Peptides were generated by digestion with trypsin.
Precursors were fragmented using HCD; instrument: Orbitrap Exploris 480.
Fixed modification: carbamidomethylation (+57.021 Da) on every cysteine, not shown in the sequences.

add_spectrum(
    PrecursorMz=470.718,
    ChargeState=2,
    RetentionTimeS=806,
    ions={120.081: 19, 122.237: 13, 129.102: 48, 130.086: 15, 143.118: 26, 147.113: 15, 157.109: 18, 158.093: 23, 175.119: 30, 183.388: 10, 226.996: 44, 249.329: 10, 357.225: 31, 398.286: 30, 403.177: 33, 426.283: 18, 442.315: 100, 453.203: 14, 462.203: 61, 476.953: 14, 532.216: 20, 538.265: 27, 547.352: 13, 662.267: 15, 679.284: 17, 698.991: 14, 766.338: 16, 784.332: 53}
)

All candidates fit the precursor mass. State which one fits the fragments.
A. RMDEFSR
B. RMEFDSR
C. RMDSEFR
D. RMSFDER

RMDEFSR, option A. The number of matched b and y ions is 6 for A, 3 for B, 4 for C and 2 for D.

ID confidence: very strong
Ion assignments:
462.203,prec-NH3 2+
784.332,y6
403.177,b3
175.119,y1
538.265,y4
158.093,y1-NH3
532.216,b4
120.081,imm. F
157.109,y1-H2O
679.284,b5
662.267,b5-NH3